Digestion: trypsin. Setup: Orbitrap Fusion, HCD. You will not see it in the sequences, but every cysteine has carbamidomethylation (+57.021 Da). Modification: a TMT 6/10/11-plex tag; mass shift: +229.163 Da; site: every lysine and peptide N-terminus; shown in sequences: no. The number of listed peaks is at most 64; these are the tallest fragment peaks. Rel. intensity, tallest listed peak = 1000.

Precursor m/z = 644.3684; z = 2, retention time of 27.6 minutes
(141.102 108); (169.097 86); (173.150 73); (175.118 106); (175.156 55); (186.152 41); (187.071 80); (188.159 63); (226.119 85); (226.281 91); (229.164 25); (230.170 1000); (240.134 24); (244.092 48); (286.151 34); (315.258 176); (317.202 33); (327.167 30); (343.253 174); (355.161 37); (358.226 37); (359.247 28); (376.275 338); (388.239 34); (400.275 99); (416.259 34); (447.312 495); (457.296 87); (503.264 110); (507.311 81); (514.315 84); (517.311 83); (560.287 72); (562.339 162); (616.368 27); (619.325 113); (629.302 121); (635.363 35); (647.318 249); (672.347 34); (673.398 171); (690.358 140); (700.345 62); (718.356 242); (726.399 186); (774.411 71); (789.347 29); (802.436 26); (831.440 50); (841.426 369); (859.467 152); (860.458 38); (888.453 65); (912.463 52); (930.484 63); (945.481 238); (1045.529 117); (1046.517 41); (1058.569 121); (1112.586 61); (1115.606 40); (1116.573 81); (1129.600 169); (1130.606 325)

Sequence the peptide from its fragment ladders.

At charge 2+, a precursor m/z of 644.3684 gives a neutral mass of 1286.722 Da.

y series read C-terminus first; origin at water plus a proton (19.018):
y1 376.275: +357.257 = K(+229.16)
y2 447.312: +71.037 = A
y3 562.339: +115.027 = D
y5 774.411: +212.072 = possibly D + P
y6 831.440: +57.029 = G
y7 888.453: +57.013 = G
y8 945.481: +57.028 = G
Between the last y ion and the whole peptide (MH+): 342.25 = L/I with the terminal +229.16

b series, reading in from the N-terminus, initial value a proton (1.007):
b1 343.253: +342.246 = L/I with the terminal +229.16
b2 400.275: +57.022 = G
b3 457.296: +57.021 = G
b4 514.315: +57.019 = G
b6 726.399: +212.084 = possibly D + P
b7 841.426: +115.027 = D
b8 912.463: +71.037 = A
Subtract the last b ion from the whole peptide (MH+, less water): 357.26 = K(+229.16)

What the steps support is LGGG[212.084 Da]DAK; they leave the rest open. L = Leu or Ile.

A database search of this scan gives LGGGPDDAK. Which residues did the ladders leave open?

PD accounts for the 212.084 gap (calc. 212.080).
Peptide mass: 1286.724 Da (calculated).

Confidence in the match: 99%
Labelled peaks: intact tag at 230.170 | a1 at 315.258 | b1 at 343.253 | y1-NH3 at 359.247 | y1 at 376.275 | b2 at 400.275 | y2 at 447.312 | b3 at 457.296 | b4 at 514.315 | y3 at 562.339 | prec-H2O++ at 635.363 | b6 at 726.399 | y5 at 774.411 | y6 at 831.440 | b7 at 841.426 | y7 at 888.453 | b8 at 912.463 | y8 at 945.481